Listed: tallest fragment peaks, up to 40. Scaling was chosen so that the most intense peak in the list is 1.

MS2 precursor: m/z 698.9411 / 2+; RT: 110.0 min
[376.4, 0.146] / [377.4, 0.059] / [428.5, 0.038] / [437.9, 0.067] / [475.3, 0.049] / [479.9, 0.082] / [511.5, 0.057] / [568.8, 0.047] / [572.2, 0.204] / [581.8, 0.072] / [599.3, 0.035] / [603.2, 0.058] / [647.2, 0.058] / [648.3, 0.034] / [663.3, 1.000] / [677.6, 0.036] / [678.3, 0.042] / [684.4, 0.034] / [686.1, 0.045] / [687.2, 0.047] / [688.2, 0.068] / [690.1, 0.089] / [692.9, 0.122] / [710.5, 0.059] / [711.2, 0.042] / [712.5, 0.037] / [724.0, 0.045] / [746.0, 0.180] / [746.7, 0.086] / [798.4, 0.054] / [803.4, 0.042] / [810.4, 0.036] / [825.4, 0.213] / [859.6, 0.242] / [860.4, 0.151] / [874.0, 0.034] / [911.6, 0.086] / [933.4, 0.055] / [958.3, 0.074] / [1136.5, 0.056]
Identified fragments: 599.3 is y5, 712.5 is y6, 825.4 is y7, 572.2 is b3, 798.4 is b5, 911.6 is b6, 690.1 is precursor-18^2+
Sequence: (tmt)-NLDLILPTLR [90%]
PTMs: a TMT 6/10/11-plex tag on the N-terminus
Chemical formula: C61[13C]4H114N15[15N]O17
Precursor mass error: +1.7 ppm
From protein: Adhesion G protein-coupled receptor B3 (Adgrb3, Q80ZF8)
Species: Mus musculus
Neutral mass: 1395.868 Da

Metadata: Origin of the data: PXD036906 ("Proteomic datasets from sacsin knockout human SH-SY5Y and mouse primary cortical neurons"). The sample under study is from Mus musculus. The proteins had been digested by trypsin. MS/MS fragmentation: CID. Fragment masses are of low resolution, good to about 0.5 m/z.